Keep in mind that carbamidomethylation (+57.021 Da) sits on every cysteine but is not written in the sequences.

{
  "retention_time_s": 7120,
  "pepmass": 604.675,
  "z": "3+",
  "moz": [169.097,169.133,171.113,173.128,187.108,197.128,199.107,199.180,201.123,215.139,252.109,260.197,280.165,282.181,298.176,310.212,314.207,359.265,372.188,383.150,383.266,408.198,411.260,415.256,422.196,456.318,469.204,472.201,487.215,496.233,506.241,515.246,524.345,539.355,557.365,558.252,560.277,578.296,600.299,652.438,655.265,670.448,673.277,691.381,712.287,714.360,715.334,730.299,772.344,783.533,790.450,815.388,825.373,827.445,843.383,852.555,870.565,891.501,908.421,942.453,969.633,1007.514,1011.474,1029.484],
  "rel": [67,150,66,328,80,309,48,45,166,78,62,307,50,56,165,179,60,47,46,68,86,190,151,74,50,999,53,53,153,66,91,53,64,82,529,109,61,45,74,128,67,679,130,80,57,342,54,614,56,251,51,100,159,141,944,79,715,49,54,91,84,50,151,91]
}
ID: AGDKDADGLVSLLTPVIK (almost certain)
Modifications: none | Calculated mass: 1811.0040 Da | Matched intensity: 84% | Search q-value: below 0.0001 | Protein match: 3-methylmercaptopropionyl-CoA dehydrogenase (SPO2915, Q5LPD3) | Species: Ruegeria pomeroyi | Observed mass: 1811.003 Da | Order taken from the database: A1-K4, I17-K18
Marked peaks:
| m/z | ion |
|---|---|
| 456.318 | y(4) |
| 843.383 | b(9) |
| 870.565 | y(8) |
| 670.448 | y(6) |
| 730.299 | b(8) |
| 557.365 | y(5) |
| 173.128 | internal SL-CO |
| 197.128 | internal PV |
| 260.197 | y(2) |
| 783.533 | y(7) |
| 310.212 | internal PVI |
| 201.123 | internal SL |
| 298.176 | internal TPV |
| 825.373 | b(9)-H2O |
| 487.215 | b(5) |
| 411.260 | internal LTPV |
| 1011.474 | b(11)-H2O |
| 169.133 | internal PV-CO |
| 673.277 | b(7) |
| 652.438 | y(6)-H2O |
| 558.252 | b(6) |
| 815.388 | a(9) |
| 506.241 | b(11)-H2O²⁺ |
| 1029.484 | b(11) |
| 942.453 | b(10) |
| 383.266 | y(7)-H2O²⁺ |
| 969.633 | y(9) |
| 539.355 | y(5)-H2O |
| 187.108 | internal VS |
| 852.555 | y(8)-H2O |
| 415.256 | internal SLLT |
| 169.097 | internal VS-H2O |
| 655.265 | b(7)-H2O |
| 171.113 | internal GL |
| 314.207 | internal SLL |
| 712.287 | b(8)-H2O |
| 515.246 | b(11)²⁺ |
| 469.204 | b(5)-H2O |
| 280.165 | internal TPV-H2O |
| 422.196 | b(9)²⁺ |
| 199.107 | internal TP |
| 359.265 | y(3) |
| 372.188 | b(4) |
Apparently also in the isolation window: TLRPMDLPTVINSVMK, 3+, precursor 605.67. Ions: b(2) 215.139, y(5) 578.296, y(6) 691.381, b(6) 714.360, y(7) 790.450, b(7) 827.445, y(8) 891.501

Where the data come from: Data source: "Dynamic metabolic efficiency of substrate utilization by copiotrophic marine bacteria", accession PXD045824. Organisms in this study: Alteromonas macleodii and Ruegeria pomeroyi DSS-3. Experimental condition: strain: DSS-3; material: cells; medium: acetate. The digest was prepared with trypsin. Instrument used: Orbitrap Fusion.